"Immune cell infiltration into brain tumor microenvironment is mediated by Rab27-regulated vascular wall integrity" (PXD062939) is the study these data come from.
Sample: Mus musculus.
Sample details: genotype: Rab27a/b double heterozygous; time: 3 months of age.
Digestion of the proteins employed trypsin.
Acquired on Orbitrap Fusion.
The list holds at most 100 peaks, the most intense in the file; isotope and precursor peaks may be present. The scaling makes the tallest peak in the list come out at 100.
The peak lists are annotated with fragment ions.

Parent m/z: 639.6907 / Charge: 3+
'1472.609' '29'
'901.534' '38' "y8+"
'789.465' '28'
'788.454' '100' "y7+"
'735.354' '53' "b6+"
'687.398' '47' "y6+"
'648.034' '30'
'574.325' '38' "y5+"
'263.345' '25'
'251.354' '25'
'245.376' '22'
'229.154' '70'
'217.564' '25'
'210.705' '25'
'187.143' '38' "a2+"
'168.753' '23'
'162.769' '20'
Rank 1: ITYEDLPAIITIQDAIK (0.90)
Modifications: none | Molecular formula: C88H145N19O28 | Monoisotopic mass: 1916.0506 Da | Intensity explained: 49% | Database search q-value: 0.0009 | Taxon: Mus musculus